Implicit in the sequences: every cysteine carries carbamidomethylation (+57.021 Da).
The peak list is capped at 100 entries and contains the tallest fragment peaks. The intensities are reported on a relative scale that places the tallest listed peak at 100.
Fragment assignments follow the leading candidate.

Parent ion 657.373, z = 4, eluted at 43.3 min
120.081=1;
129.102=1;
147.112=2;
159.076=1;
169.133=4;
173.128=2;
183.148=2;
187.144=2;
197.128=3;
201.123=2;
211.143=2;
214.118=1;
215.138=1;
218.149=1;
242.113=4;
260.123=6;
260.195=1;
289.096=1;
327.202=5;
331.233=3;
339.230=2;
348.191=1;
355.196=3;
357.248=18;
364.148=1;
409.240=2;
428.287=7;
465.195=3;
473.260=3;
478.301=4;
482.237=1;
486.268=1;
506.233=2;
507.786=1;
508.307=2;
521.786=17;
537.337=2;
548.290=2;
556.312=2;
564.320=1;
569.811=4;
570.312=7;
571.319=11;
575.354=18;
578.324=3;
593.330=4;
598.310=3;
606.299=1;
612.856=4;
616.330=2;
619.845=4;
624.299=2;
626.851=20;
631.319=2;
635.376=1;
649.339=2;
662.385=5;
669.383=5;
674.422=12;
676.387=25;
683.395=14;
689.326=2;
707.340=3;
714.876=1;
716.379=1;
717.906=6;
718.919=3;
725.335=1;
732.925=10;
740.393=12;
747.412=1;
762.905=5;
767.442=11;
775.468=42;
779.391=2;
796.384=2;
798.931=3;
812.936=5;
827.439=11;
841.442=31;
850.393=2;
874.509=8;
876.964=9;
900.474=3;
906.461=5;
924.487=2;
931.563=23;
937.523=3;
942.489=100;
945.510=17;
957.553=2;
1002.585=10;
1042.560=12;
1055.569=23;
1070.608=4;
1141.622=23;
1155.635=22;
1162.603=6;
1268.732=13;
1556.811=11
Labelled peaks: y1 147.112; y2 260.195; y3 357.248; y4 428.287; y5 575.354; y6 674.422; y7 775.468; y9 931.563; y10 1002.585; b2 197.128; b5 508.307; b10 1070.608; b11 1141.622; b11(2+) 571.319; b12(2+) 619.845; b13(2+) 676.387; b14(2+) 732.925; b15(2+) 812.936; b17(2+) 876.964; y1-18 129.102; a2 169.133; int(CAG) 289.096; int(TVF) 348.191; int(KPE) 355.196; int(PPTL) 409.240; int(PEHAA) 506.233; int(PPTLK) 537.337; Imm-F 120.081
Likeliest peptide: VPPTLKPEHAAPLLCAGVTVFAPLK - very high, 99%
Precursor neutral mass: 2625.463 Da

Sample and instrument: The analysed material came from Polytomella sp. SAG 198.80. Protein digestion was performed with trypsin. Tandem mass spectra were obtained on Q Exactive HF.